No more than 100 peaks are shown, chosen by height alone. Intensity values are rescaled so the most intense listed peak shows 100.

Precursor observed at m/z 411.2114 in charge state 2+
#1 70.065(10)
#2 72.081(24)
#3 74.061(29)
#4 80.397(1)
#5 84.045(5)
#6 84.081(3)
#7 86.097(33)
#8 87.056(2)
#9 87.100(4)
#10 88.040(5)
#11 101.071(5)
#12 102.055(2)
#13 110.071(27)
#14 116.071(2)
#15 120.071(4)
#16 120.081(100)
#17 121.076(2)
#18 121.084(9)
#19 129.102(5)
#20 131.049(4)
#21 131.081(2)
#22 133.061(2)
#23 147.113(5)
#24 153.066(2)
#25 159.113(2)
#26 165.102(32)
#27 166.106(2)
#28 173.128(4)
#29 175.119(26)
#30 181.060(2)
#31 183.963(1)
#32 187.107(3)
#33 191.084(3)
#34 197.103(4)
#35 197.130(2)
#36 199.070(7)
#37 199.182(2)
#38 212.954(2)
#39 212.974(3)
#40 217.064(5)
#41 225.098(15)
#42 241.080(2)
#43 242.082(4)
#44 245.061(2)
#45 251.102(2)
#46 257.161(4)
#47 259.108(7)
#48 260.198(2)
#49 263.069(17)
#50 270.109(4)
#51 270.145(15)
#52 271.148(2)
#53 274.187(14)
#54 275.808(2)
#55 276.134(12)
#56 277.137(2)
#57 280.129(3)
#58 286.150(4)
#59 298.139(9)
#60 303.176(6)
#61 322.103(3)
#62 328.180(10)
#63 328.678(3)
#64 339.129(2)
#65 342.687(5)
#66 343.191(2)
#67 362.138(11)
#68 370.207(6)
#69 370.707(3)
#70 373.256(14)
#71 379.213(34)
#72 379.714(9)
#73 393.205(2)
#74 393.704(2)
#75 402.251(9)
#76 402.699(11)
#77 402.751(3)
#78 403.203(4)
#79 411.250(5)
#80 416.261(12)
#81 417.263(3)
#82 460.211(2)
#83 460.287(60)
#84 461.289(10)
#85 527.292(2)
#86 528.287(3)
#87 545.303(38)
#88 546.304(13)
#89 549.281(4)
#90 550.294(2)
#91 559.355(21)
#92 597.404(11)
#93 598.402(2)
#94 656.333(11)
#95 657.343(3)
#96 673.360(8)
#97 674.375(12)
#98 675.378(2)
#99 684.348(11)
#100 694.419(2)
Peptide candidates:
1. M(ox)DVSVVR (confident, 99%)
PTMs: oxidation on M1
Monoisotopic mass: 820.4113 Da
Precursor mass error: -3.7 ppm
Explained intensity: 32%
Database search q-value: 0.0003
Residues the ladder does not order: M1-D2
Marked peaks:
y1: 175.119
y2: 274.187
y3: 373.256
y4: 460.287
y5: 559.355
b2: 263.069
b3: 362.138
y2-NH3: 257.161
b2-CH4SO: 199.070
b2-H2O: 245.061
b3-CH4SO: 298.139
precursor-CH4SO(2+): 379.213
precursor-NH3(2+): 402.699
Imm-V: 72.081
Imm-D: 88.040
precursor-CH4SO(2+) 13C: 379.714
precursor-NH3(2+) 13C: 403.203
y4 13C: 461.289

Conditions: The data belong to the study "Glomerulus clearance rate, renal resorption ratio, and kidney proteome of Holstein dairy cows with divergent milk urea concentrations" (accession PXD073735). Sample species: Bos taurus. Sample conditions: strain: German Holstein; material: kidney cortex and medulla; medium: total mixed ration, 15% crude protein. Enzymatic digestion was performed using trypsin. Spectrometer: Q Exactive HF.